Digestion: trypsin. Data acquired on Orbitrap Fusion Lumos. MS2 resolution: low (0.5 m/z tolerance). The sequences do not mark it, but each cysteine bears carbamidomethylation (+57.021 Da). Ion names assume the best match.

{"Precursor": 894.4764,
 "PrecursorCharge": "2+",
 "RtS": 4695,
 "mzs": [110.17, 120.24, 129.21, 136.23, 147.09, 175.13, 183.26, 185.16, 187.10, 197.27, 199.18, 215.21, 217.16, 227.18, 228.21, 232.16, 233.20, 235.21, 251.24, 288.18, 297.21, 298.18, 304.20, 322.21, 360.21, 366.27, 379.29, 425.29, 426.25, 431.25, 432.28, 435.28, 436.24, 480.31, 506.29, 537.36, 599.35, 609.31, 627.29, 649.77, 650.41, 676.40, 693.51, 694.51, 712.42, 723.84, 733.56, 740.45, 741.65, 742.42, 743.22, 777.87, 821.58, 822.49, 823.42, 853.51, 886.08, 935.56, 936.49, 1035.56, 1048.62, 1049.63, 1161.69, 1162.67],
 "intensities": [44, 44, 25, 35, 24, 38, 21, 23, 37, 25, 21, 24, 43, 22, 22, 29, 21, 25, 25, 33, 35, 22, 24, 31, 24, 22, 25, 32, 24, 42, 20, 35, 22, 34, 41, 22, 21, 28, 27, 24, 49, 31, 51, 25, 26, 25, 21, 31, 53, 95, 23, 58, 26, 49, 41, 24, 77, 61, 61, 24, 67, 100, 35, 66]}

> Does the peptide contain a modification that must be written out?
None to report.

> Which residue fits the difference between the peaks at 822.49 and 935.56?
Observed 113.07, residue mass 113.08, matched to leucine or isoleucine (L/I).

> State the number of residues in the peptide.
Number of residues: 16.

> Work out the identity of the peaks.
175.13: y1, 232.16: y2, 379.29: y3, 480.31: y4, 693.51: y6, 822.49: y7, 935.56: y8, 1048.62: y9, 1161.69: y10, 235.21: b2, 627.29: b6, 740.45: b7, 853.51: b8, 215.21: y2-NH3, 217.16: b2-H2O, 288.18: b3-H2O, 609.31: b6-H2O, 599.35: a6, 712.42: a7, 110.17: imm. H, 694.51: y6 M+1

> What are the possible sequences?
FSAPSHLLLENVTFGR
Confidence: 0.99
Also possible: nothing close

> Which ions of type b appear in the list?
b2, b6, b7 and b8.

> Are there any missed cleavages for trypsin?
Missed sites: 0.

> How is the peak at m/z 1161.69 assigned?
Peak m/z 1161.69 -> y10: the last 10 residues (LLLENVTFGR), charge 1+.

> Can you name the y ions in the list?
y1, y2, y3, y4, y6, y7, y8, y9 and y10.